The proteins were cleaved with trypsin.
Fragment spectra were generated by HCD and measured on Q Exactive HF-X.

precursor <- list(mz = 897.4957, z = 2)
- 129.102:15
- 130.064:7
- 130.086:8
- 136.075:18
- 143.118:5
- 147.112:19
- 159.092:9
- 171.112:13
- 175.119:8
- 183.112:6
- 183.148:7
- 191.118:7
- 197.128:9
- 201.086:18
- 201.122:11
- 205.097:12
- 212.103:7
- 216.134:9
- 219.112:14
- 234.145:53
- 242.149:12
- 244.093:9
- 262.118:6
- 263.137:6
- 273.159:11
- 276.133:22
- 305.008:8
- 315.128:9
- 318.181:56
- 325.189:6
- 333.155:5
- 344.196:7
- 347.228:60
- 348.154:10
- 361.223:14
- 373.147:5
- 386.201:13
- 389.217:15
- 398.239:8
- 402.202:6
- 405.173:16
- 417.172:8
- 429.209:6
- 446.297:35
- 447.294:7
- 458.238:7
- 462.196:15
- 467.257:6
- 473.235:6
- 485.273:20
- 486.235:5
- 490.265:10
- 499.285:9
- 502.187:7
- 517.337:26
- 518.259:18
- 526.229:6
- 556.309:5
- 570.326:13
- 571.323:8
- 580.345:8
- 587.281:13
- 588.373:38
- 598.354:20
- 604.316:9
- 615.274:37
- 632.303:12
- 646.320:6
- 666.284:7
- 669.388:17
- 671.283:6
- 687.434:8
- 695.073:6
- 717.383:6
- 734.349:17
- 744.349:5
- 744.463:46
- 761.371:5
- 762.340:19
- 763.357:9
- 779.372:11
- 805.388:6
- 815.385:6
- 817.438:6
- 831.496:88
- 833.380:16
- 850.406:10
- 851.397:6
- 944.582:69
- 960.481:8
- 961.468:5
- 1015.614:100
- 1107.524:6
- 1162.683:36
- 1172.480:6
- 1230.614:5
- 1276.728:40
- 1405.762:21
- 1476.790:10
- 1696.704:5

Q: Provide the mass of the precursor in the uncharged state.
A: From (m/z − 1.00728) × 2 we get 1792.977 Da.

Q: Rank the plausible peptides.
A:
1) LGFAENFALSGVAAVISK	99%

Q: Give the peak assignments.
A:
m/z 129.102: y_1-18
m/z 130.086: y_1-17
m/z 143.118: a_2
m/z 147.112: y_1
m/z 171.112: b_2
m/z 183.112: LS-18 internal
m/z 191.118: FA-28 internal
m/z 201.086: AE internal
m/z 201.122: LS internal
m/z 205.097: GF internal
m/z 216.134: y_2-18
m/z 219.112: FA internal
m/z 234.145: y_2
m/z 242.149: VAA internal
m/z 244.093: EN internal
m/z 262.118: NF internal
m/z 276.133: GFA internal
m/z 315.128: AEN internal
m/z 318.181: b_3
m/z 333.155: NFA internal
m/z 347.228: y_3
m/z 348.154: FAE internal
m/z 361.223: a_4
m/z 389.217: b_4
m/z 405.173: GFAE internal
m/z 446.297: y_4
m/z 462.196: FAEN internal
m/z 490.265: a_5
m/z 517.337: y_5
m/z 518.259: b_5
m/z 588.373: y_6
m/z 615.274: b_6-17
m/z 632.303: b_6
m/z 687.434: y_7
m/z 744.463: y_8
m/z 761.371: b_7-18
m/z 762.340: b_7-17
m/z 779.372: b_7
m/z 831.496: y_9
m/z 833.380: b_8-17
m/z 850.406: b_8
m/z 944.582: y_10
m/z 1015.614: y_11
m/z 1162.683: y_12
m/z 1276.728: y_13
m/z 1405.762: y_14
m/z 1476.790: y_15

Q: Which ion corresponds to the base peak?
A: For m/z 1015.614, the assignment is y_11: the last 11 residues (ALSGVAAVISK), charge 1+.

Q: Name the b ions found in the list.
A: b2, b3, b4, b5, b6, b7 and b8.

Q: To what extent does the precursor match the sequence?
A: The error is +2.5 ppm, given a calculated m/z of 897.4934.